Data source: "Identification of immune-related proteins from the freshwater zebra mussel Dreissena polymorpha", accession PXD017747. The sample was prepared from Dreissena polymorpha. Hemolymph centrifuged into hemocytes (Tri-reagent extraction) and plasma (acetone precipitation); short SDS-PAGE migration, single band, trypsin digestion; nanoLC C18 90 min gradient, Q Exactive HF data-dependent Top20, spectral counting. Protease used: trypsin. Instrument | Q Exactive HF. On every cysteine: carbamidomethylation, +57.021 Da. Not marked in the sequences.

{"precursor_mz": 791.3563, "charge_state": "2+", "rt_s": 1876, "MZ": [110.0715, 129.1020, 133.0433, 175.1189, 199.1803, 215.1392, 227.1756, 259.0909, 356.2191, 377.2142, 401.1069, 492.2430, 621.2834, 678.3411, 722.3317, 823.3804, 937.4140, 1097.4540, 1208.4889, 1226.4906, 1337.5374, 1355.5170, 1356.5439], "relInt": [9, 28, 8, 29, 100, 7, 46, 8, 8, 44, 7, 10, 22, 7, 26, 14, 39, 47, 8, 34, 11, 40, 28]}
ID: LLEECNTTEDTTR (prob. 0.99)
Chemical formula: C62H104N18O28S
Calculated monoisotopic mass: 1580.6988 Da
Precursor error: -0.5 ppm
Cleavages seen: 10 of 12
From protein: ubiquitinyl hydrolase 1 (DPMN_141153, A0A9D4GCV2)
Precursor neutral mass: 1580.698 Da
Residues the ladder does not order: none
Fragment annotation: immonium C(cam) = 133.0433, y1 = 175.1189, a2 = 199.1803, b2 = 227.1756, internal-EE = 259.0909, b3 = 356.2191, y3 = 377.2142, y4 = 492.2430, y5 = 621.2834, y6 = 722.3317, y7 = 823.3804, y8 = 937.4140, y9 = 1097.4540, y10-H2O = 1208.4889, y10 = 1226.4906, y11-H2O = 1337.5374